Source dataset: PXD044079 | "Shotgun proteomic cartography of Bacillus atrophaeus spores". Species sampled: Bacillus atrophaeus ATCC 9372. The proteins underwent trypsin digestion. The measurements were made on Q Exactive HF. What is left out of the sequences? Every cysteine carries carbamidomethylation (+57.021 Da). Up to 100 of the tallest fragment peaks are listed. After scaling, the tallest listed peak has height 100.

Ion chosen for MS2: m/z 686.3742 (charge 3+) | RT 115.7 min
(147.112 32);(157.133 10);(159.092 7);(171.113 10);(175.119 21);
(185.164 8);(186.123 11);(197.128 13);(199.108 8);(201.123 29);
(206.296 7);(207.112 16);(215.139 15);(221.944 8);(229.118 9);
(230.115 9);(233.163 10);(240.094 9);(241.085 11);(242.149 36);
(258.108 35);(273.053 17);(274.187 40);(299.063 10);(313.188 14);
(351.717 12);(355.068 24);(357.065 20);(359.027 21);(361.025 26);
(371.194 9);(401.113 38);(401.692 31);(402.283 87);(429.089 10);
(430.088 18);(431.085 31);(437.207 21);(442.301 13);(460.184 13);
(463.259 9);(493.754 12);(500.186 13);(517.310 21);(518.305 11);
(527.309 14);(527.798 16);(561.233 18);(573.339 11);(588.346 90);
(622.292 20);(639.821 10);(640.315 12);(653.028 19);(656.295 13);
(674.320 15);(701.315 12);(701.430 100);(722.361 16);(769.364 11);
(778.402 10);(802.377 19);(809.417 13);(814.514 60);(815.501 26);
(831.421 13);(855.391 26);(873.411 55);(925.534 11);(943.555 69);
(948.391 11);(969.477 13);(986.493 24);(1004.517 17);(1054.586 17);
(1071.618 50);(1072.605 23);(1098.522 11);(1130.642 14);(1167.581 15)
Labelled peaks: 147.112 [y1 +K]; 402.283 [y3 +VR]; 517.310 [y4 +D]; 588.346 [y5 +A]; 701.430 [y6 +I]; 814.514 [y7 +L]; 943.555 [y8 +E]; 1071.618 [y9 +Q]; 199.108 [b2 +TP]; 460.184 [b4 +M[Oxidation]N]; 561.233 [b5 +T]; 674.320 [b6 +L]; 802.377 [b7 +Q]; 873.411 [b8 +A]; 986.493 [b9 +L]; 1054.586 [y9-NH3]; 527.309 [y9-H2O++]; 527.798 [y9-NH3++]; 809.417 [b8-CH4SO]; 969.477 [b9-NH3]; 171.113 [a2]; 197.128 [internal TL-H2O]; 215.139 [internal TL]; 230.115 [internal QE-CO]; 242.149 [internal LQ]; 258.108 [internal QE]; 313.188 [internal LQA]; 371.194 [internal LQE]
Shortlist:
#1 TPM[Oxidation]NTLQALQELIADVRK (0.95)
PTMs: oxidation on M3; Theoretical neutral mass: 2056.0987 Da; Share of listed intensity explained: 51%; Residues whose order the peaks leave open: T1-P2, M3-N4, V16-R17